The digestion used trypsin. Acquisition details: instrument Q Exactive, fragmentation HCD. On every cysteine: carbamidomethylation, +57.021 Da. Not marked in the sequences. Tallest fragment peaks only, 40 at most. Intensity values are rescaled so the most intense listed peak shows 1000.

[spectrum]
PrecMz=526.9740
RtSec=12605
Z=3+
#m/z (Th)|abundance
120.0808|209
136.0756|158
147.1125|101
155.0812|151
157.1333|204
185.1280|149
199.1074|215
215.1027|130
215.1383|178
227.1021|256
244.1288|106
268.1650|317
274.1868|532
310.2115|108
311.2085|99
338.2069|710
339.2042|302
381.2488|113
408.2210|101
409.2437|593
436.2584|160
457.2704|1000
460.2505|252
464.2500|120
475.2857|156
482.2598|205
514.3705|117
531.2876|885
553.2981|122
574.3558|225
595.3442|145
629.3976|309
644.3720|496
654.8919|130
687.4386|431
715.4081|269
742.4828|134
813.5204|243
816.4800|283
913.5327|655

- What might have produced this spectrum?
  1. VDLPGLAPELVNTLK [0.99]

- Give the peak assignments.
  147.1125 y_1, 475.2857 y_4, 574.3558 y_5, 687.4386 y_6, 816.4800 y_7, 913.5327 y_8, 457.2704 y_8++, 215.1027 b_2, 482.2598 b_5, 595.3442 b_6, 464.2500 b_5-H2O, 268.1650 int(LPG), 339.2042 int(PGLA), 381.2488 int(LPGL), 553.2981 int(PELVN)

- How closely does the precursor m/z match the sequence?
  The error is -1.7 ppm, given a calculated m/z of 526.9749.

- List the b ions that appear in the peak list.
  b2, b5 and b6.

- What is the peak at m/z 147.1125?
  The ion y_1 accounts for m/z 147.1125: the last residue (K), charge 1+.